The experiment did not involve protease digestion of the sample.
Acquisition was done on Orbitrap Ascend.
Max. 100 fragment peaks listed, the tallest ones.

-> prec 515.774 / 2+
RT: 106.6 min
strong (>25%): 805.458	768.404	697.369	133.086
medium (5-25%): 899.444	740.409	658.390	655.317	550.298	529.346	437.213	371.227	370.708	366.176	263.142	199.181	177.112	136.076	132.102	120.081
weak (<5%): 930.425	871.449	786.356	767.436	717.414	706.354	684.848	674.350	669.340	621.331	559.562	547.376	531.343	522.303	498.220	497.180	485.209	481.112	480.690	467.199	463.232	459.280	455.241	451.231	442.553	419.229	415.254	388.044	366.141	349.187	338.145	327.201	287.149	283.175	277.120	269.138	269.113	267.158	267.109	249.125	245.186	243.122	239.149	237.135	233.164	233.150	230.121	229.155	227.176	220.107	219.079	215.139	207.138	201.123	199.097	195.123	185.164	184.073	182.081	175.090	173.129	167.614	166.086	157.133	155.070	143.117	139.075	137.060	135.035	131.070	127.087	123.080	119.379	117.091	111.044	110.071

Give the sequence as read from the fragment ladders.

The precursor at m/z 515.774, charge 2+, has a neutral mass of 1029.533 Da.

b series, reading in from the N-terminus, initial value a proton (1.007):
b2 237.135: +236.128 = maybe H + V; order not shown
b3 366.176: +129.041 = E
b4 437.213: +71.037 = A
b5 550.298: +113.085 = L/I
b6 697.369: +147.071 = F
b7 768.404: +71.035 = A
b8 899.444: +131.040 = M
Gap from the last b ion to MH+ - H2O: 113.09 = L/I

What the steps support is <236.128>EALFAML; they leave the rest open. L = Leu or Ile.

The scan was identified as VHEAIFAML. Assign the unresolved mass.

Gap 236.128 -> VH (236.127)
Its calculated mass is 1029.532 Da, and the precursor gives 1029.533.

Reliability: 99%
Assignments: {"768.40": "b7+", "697.37": "b6+", "899.44": "b8+", "120.08": "immonium F", "550.30": "b5+", "263.14": "y2+", "132.10": "y1+", "740.41": "a7+", "437.21": "b4+", "366.18": "b3+", "451.23": "internal HEAI", "237.14": "b2+", "522.30": "a5+", "110.07": "immonium H", "349.19": "b6++", "267.11": "internal HE", "871.45": "a8+", "338.15": "internal HEA"}